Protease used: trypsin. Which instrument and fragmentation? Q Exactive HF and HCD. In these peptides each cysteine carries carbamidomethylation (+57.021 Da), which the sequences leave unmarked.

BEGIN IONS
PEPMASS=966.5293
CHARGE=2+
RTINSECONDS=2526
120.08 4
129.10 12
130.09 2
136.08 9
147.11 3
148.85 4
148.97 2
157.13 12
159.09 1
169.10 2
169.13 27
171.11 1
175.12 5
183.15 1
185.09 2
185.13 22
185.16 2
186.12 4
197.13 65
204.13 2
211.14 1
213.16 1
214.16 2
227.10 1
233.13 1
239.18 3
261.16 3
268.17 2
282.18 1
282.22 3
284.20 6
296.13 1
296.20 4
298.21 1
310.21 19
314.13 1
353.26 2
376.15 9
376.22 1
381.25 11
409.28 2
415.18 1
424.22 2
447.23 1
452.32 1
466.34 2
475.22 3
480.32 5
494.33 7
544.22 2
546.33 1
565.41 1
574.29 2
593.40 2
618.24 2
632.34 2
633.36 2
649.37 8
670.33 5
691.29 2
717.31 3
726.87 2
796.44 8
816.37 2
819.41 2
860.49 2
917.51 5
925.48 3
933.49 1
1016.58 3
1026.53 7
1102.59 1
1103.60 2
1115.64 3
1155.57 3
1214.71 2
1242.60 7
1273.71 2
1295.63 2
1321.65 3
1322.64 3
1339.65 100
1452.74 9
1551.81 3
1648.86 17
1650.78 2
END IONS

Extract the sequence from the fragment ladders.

Precursor record: m/z 966.5293 | charge 2+ | neutral mass 1931.044 Da.

In the y series, reading runs from the C-terminus and begins at water plus a proton (19.018):
y1 175.12: +156.10 = R
y 649.37: +474.25 = residues not identified by this step
y 796.44: +147.07 = F
y 925.48: +129.04 = E
y 1026.53: +101.05 = T
y 1155.57: +129.04 = E
y 1242.60: +87.03 = S
y 1339.65: +97.05 = P
y 1452.74: +113.09 = L/I
y 1551.81: +99.07 = V
y 1648.86: +97.05 = P
Mass difference, last y ion to MH+: 283.19 = residues not identified by this step

The b series goes from the N-terminus, and its starting value is a proton (1.007):
b2 185.13: +184.12 = perhaps A + L/I (order unknown)
b3 284.20: +99.07 = V
b4 381.25: +97.05 = P
b5 480.32: +99.07 = V
b6 593.40: +113.08 = L/I

Partial sequence: [184.12 Da]VPVLPSETEF[474.25 Da]R. Read L as L or I.

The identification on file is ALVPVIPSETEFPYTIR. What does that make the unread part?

184.12 = AL (calculated 184.121)
474.25 = PYTI (calculated 474.248)
Its calculated mass is 1931.040 Da, and the precursor gives 1931.044.

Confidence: 0.99
Annotated peaks: 1339.65 [y11], 197.13 [internal VP], 169.13 [internal VP-CO], 185.13 [b2], 310.21 [internal LVP], 1648.86 [y14], 157.13 [a2], 381.25 [b4], 1452.74 [y12], 136.08 [immonium Y], 796.44 [y6], 649.37 [y5], 1026.53 [y8], 1242.60 [y10], 284.20 [b3], 175.12 [y1], 480.32 [b5], 670.33 [y11^2], 296.20 [internal VPV], 120.08 [immonium F], 925.48 [y7], 475.22 [internal TEFP], 1322.64 [y11-NH3], 1321.65 [y11-H2O], 1155.57 [y9], 1551.81 [y13], 726.87 [y12^2], 691.29 [internal PSETEF], 593.40 [b6], 185.09 [internal PS], 632.34 [y5-NH3], 353.26 [a4], 544.22 [internal PSETE], 185.16 [internal LV-CO], 409.28 [internal LVPV], 314.13 [internal PSE], 452.32 [a5], 213.16 [internal LV], 415.18 [internal PSET], 183.15 [internal IP-CO], 565.41 [a6], 211.14 [internal IP]